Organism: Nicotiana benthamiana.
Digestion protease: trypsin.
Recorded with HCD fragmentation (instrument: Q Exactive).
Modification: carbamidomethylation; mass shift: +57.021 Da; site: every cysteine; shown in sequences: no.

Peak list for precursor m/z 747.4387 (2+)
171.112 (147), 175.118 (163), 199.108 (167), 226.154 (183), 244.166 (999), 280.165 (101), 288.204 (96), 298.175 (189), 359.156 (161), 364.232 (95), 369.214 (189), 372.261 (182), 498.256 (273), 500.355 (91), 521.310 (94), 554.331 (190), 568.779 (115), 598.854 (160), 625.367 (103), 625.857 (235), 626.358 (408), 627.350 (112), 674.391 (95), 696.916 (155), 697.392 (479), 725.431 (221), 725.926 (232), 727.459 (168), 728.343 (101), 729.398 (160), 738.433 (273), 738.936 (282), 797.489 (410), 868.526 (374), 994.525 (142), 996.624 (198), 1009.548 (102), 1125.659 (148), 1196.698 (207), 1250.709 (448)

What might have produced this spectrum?
1. TPVAEKAPAEKKPK, 99%

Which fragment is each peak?
171.112 -> a2; 199.108 -> b2; 226.154 -> y2-H2O; 244.166 -> y2; 280.165 -> b3-H2O; 298.175 -> b3; 369.214 -> b4; 372.261 -> y3; 498.256 -> b5; 500.355 -> y4; 554.331 -> y10-H2O 2+; 598.854 -> y11 2+; 625.857 -> b12 2+; 626.358 -> b6; 674.391 -> b13 2+; 696.916 -> y13 2+; 697.392 -> b7; 738.433 -> parent-H2O 2+; 738.936 -> parent-H2O 2+ isotope; 797.489 -> y7; 868.526 -> y8; 994.525 -> b10; 996.624 -> y9; 1125.659 -> y10; 1196.698 -> y11; 1250.709 -> b12

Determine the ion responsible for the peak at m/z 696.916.
m/z 696.916 is assigned as y13 2+, that is, the last 13 residues (PVAEKAPAEKKPK), charge 2+.